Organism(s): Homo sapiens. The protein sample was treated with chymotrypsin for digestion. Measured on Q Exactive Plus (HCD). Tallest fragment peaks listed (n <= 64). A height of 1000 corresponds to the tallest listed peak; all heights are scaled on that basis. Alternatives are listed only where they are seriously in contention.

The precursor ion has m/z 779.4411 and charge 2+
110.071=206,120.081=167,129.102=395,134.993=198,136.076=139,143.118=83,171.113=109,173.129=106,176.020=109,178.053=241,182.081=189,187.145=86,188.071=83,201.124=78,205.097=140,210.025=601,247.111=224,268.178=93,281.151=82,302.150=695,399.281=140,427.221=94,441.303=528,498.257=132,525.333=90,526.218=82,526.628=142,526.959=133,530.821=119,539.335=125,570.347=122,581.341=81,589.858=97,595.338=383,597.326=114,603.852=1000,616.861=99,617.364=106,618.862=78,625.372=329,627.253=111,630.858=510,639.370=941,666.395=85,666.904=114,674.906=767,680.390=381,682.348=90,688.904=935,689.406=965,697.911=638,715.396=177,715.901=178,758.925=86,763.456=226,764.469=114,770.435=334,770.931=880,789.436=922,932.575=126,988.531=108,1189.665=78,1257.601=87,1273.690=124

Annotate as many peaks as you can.
- y1, 182.08
- y2, 281.15
- y9, 988.53
- y11, 1273.69
- y12^2+, 715.40
- b3, 441.30
- b4, 570.35
- b9^2+, 539.34
- b10^2+, 603.85
- b11^2+, 639.37
- b12^2+, 688.90
- b2-17, 268.18
- b6-17, 763.46
- b9-17^2+, 530.82
- b10-17, 1189.67
- b10-17^2+, 595.34
- b11-17^2+, 630.86
- b12-17^2+, 680.39
- precursor-18^2+, 770.44
- precursor-17^2+, 770.93
- int(AV-28), 143.12
- int(AV), 171.11
- int(SL-28), 173.13
- int(SL), 201.12
- int(PSLE), 427.22
- int(PSLEA), 498.26
- int(PSLEAV), 597.33
- imm Y, 136.08
- b12^2+ M+1, 689.41
- y12^2+ M+1, 715.90

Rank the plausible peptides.
1) KRREPLPSLEAVY (prob. 0.99)

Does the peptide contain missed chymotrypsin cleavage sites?
Cleavage did not occur after L9; the total is 1.

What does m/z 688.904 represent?
The peak at m/z 688.904 is b12^2+: the first 12 residues (KRREPLPSLEAV), charge 2+.

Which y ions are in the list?
y1, y2, y9, y11 and y12.